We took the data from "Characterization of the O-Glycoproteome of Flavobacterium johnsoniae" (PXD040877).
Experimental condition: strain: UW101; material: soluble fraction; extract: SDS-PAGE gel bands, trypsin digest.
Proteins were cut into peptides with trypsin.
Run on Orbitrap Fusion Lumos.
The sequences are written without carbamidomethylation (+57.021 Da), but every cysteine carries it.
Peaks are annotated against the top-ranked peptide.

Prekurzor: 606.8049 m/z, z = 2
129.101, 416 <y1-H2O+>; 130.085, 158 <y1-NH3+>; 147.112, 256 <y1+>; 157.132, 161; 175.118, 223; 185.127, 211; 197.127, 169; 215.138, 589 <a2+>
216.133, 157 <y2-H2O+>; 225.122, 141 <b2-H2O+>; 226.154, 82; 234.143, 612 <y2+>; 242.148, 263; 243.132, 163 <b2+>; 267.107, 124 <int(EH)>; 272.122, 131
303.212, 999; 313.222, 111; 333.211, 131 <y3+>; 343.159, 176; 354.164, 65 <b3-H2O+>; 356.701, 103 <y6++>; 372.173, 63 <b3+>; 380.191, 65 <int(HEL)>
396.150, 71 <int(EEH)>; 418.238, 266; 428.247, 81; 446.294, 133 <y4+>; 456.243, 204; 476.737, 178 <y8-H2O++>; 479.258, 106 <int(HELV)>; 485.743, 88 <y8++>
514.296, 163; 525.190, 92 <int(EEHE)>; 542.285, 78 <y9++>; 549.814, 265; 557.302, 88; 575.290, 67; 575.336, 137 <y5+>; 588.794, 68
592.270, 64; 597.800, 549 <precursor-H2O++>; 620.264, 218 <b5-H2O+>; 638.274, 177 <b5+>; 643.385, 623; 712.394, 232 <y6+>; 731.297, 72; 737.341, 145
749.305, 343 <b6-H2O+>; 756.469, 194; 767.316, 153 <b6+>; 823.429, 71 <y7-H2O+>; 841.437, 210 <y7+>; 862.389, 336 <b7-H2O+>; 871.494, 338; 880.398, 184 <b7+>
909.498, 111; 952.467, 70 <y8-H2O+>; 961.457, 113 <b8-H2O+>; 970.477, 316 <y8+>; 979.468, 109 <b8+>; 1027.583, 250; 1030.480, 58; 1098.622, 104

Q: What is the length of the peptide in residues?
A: 10 residues.

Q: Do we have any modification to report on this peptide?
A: No.

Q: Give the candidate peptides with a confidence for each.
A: ELEEHELVSK
Match confidence: firm, 99%